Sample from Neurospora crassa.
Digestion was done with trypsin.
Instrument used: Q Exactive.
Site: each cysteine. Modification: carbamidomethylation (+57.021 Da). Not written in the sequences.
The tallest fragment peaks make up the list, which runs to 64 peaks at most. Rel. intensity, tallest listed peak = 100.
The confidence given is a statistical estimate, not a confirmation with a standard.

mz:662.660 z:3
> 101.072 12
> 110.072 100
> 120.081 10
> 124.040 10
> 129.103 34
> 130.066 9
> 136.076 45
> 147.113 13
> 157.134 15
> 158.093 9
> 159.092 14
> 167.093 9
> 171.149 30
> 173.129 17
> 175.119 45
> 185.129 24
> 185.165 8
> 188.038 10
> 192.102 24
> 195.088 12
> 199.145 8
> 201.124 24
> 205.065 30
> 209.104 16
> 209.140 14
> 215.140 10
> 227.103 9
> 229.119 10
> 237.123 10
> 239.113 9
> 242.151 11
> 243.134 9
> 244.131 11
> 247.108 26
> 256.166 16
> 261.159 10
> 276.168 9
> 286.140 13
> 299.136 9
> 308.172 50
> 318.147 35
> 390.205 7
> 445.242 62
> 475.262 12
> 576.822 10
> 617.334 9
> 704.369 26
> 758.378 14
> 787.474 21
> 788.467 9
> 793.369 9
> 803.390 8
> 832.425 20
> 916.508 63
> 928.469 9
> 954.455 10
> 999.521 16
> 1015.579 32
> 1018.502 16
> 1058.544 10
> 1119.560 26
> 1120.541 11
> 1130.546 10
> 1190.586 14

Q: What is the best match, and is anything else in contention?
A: ISDLETHATWQSNINTR
Match confidence: high

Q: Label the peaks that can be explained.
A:
110.072,H immonium
175.119,y1+
1119.560,y9+
704.369,y6+
201.124,b2+
832.425,y7+
173.129,a2+
1018.502,y8+
159.092,W immonium
1190.586,y10+
101.072,Q immonium
617.334,y5+
158.093,y1-NH3+
276.168,y2+
390.205,y3+